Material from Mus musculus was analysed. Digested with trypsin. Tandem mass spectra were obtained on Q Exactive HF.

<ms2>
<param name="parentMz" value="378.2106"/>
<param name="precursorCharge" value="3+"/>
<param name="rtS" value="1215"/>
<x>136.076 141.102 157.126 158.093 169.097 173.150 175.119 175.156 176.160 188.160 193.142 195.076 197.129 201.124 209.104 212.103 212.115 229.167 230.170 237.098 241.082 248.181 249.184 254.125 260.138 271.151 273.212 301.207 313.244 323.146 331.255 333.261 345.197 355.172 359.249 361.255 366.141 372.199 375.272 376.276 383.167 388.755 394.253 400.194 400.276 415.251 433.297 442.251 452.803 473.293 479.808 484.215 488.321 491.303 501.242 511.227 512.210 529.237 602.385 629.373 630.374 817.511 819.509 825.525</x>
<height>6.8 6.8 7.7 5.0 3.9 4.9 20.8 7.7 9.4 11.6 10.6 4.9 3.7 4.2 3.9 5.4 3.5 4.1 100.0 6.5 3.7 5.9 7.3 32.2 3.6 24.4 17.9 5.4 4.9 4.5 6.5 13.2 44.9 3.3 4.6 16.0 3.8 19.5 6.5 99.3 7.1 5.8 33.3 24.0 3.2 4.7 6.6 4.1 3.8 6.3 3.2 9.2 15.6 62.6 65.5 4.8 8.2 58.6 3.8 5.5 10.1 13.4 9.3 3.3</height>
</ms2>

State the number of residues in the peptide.
Peptide length = 7 residues.

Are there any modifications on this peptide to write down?
Yes, it is modified: a TMT 6/10/11-plex tag on K7.

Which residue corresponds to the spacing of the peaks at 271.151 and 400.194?
gap=129.043; residue=glutamate (E); residue mass=129.043

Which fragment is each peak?
y1 +K(tmt)	376.276
y2 +D	491.303
b2 +NR	271.151
b3 +E	400.194
b4 +E	529.237
y1-NH3	359.249
y2-H2O	473.293
b2-NH3	254.125
b3-NH3	383.167
b4-H2O	511.227
b4-NH3	512.210
a3	372.199
a4	501.242
whole tag	230.170

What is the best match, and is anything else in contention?
#1 NREELDK(tmt) [very high, 99%]

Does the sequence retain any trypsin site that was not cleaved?
1 left uncut: after R2.

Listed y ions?
y1 and y2.